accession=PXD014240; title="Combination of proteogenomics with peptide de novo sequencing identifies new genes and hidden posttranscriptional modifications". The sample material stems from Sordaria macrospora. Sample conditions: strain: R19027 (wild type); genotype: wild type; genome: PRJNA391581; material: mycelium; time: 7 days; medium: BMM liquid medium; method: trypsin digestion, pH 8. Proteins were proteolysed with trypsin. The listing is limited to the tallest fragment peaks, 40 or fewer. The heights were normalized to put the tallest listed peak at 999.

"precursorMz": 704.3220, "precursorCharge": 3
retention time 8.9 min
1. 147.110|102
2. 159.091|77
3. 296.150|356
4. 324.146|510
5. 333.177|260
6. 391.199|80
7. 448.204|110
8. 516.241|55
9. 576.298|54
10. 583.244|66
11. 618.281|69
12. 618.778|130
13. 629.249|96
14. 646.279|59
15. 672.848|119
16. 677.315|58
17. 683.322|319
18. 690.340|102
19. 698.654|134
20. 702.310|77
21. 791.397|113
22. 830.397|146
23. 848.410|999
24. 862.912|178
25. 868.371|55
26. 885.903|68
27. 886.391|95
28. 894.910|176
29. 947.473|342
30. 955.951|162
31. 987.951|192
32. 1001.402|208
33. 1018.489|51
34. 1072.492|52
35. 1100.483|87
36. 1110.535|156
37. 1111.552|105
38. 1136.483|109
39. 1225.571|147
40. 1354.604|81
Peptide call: HWGTM(ox)KEDYVGTNKDGEK, very strong, 99%
Modified residues: oxidation on M5; Chemical formula: C90H135N25O32S; Monoisotopic mass: 2109.9426 Da; Error: +0.8 ppm; Explained intensity: 69%; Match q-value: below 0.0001; Organism: Sordaria macrospora; Precursor neutral mass: 2109.944 Da; Order not fixed by the main ion series: H1-W2, G3-M5, G16-E17
Assignments:
ion	m/z
y1	147.110
imm(W)	159.091
a2	296.150
b2	324.146
y3	333.177
y4	448.204
y5	576.298
b5	629.249
y6	690.340
precursor-NH3+++	698.654
b12-H2O++	702.310
y7	791.397
y8-H2O	830.397
y8	848.410
b7-H2O	868.371
y16-NH3++	885.903
b7	886.391
y9	947.473
b8	1001.402
b9-CH4SO	1100.483
y10	1110.535
y11	1225.571
y12	1354.604